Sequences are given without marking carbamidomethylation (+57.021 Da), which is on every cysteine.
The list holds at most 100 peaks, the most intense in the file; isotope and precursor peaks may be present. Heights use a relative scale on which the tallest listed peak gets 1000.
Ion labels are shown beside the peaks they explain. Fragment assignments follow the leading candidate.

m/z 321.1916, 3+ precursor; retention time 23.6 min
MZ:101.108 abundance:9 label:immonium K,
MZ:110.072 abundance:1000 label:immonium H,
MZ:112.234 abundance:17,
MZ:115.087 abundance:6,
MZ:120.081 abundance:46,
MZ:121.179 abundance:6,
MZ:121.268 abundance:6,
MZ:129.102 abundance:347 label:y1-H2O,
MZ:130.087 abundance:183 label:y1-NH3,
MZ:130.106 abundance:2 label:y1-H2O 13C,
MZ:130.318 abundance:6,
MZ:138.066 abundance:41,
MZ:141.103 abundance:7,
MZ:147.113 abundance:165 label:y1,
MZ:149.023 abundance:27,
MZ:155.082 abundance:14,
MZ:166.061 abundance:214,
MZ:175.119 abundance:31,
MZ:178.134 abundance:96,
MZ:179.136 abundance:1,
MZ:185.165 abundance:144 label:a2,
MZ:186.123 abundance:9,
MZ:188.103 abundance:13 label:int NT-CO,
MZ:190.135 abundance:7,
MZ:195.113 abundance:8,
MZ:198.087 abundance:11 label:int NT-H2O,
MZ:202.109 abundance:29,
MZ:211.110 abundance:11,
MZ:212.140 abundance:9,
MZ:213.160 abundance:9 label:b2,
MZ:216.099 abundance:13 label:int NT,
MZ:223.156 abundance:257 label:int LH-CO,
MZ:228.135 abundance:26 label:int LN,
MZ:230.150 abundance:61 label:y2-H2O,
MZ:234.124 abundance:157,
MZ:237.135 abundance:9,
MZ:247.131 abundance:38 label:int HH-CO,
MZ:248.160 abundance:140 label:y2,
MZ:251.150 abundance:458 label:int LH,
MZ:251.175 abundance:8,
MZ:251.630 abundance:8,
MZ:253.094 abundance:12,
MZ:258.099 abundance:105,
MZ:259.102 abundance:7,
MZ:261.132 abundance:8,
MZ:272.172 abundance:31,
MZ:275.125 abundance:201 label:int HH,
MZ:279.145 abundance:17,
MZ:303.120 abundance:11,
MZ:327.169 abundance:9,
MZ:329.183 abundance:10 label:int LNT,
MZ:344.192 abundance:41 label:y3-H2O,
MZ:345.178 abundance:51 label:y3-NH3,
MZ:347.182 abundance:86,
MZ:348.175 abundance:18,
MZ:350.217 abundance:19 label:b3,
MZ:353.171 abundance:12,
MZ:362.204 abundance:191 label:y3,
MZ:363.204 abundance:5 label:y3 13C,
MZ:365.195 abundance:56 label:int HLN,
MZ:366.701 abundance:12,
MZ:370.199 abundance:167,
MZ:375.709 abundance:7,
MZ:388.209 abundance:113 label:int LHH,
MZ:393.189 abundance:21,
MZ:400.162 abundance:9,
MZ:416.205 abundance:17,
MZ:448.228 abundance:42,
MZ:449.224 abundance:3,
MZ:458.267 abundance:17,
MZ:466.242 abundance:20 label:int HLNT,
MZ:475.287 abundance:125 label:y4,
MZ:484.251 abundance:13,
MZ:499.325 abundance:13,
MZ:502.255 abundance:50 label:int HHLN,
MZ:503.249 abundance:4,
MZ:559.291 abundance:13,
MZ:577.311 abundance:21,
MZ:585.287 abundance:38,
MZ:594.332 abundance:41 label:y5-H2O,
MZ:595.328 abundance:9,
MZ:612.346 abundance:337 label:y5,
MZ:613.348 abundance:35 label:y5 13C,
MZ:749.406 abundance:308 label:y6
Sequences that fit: {"VLHHLNTK": "99%"}
Theoretical neutral mass: 960.5505 Da
Error: +2.6 ppm
Explained intensity: 75%
Cleavages seen: 6 of 7
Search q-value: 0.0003
From protein: Cytoplasmic filament protein A (cfpA, Q9RR47)
Precursor neutral mass: 960.553 Da

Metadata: Sample details: organism: Treponema pedis; material: cell pellet. The protease used was trypsin. Run on Q Exactive.